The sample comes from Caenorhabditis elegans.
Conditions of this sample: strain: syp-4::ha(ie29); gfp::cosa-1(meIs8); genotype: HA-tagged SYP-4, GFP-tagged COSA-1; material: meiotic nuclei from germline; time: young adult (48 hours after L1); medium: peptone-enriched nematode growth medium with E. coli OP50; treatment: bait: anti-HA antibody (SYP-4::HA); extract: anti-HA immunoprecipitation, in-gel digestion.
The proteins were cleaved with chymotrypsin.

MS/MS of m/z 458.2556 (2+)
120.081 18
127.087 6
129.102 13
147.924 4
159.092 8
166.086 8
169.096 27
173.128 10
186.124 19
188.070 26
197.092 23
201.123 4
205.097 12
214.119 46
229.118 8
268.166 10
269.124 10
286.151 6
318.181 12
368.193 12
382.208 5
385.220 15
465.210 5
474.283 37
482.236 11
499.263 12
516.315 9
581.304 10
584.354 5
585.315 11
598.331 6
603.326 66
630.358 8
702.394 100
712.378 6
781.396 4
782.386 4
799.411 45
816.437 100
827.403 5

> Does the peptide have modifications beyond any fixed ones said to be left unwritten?
No, nothing to report.

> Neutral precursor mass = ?
The value is 914.497 Da, the product of (m/z − 1.00728) and 2.

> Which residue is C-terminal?
Tryptophan (W)

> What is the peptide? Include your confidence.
{"VNVERLW": 0.99}

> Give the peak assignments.
immonium W: 159.092
a2: 186.124
b2-17: 197.092
VE-28 internal: 201.123
y1: 205.097
b2: 214.119
VE internal: 229.118
ER internal: 286.151
y2: 318.181
VER internal: 385.220
y3: 474.283
NVER internal: 499.263
b5-17: 581.304
y4-18: 585.315
b5: 598.331
y4: 603.326
y5: 702.394
y6-17: 799.411
y6: 816.437

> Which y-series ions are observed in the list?
y1, y2, y3, y4, y5 and y6.